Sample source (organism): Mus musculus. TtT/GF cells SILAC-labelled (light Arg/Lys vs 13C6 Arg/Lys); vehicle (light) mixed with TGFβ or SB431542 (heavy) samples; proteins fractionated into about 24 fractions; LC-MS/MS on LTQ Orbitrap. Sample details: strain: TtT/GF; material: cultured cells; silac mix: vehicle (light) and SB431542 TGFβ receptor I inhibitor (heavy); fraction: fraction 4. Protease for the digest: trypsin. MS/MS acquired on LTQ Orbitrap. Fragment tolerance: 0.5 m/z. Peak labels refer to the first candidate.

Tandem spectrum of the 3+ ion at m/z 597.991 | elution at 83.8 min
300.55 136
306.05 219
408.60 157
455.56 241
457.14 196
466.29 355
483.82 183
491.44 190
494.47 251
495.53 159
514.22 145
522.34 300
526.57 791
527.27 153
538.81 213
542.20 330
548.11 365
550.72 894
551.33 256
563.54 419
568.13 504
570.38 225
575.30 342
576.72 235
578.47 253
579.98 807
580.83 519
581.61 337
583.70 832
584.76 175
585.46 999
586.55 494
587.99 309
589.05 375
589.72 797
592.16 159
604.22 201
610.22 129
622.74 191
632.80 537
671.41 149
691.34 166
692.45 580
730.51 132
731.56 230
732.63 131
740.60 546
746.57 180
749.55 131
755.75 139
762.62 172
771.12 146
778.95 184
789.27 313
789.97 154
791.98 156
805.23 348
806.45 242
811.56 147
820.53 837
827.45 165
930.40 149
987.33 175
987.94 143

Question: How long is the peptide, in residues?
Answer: Length: 15 residues.

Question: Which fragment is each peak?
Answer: y5 585.46 | y7 +EI 827.45 | y8++ +C(cam) 494.47 | y9++ +I 550.72 | y13++ 778.95 | b4 466.29 | b6 +II 692.45 | b9++ +IC(cam)E 548.11 | b11++ +IG 632.80 | b14++ +EVF 820.53 | parent-H2O+++ 592.16 | y5 M+1 586.55

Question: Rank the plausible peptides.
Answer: TK(+6)DDIIIC(cam)EIGEVFK(+6) - confident, 99%